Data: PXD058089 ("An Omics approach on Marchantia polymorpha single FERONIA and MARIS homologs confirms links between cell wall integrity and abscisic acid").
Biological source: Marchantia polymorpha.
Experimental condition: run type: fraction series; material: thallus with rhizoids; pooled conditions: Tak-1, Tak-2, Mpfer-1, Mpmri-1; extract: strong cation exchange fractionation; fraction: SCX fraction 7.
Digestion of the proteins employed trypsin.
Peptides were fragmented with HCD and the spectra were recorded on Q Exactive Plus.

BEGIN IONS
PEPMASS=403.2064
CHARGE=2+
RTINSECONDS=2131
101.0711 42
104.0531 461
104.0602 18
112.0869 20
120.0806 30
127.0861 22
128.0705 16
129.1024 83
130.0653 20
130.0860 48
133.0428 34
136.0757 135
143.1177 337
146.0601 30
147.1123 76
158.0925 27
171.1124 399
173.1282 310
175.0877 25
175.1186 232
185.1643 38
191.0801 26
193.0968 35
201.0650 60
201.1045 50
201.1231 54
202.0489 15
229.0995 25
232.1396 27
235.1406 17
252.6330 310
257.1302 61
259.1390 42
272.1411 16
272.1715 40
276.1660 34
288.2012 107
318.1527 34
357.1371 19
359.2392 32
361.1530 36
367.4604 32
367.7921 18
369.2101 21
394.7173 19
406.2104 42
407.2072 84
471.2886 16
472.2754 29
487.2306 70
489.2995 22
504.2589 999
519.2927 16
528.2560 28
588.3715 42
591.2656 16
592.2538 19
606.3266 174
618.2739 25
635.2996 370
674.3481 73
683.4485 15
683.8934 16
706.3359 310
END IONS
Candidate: VAMPMTR
How sure: firm, 99%
Competing matches: none close
Formula: C33H60N10O9S2
Theoretical neutral mass: 804.3986 Da
Mass error: -0.5 ppm
Matched intensity: 65%
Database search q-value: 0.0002
Protein match: ATP-dependent Clp protease proteolytic subunit (AXG93_855s1080, A0A176VWM5)
Protein positions: 204-210
Measured neutral mass: 804.398 Da
Order taken from the database: none
Annotated peaks:
y1 +R	175.1186
y2 +T	276.1660
y3 +M	407.2072
y4 +P	504.2589
y4^2	252.6330
y5 +M	635.2996
y5^2	318.1527
y6 +A	706.3359
b2 +VA	171.1124
y1-NH3	158.0925
y2-NH3	259.1390
y4-NH3	487.2306
y5-NH3	618.2739
a2	143.1177
int MP-CO	201.1045
int MP	229.0995
Imm-M	104.0531
Imm-R-NH3	112.0869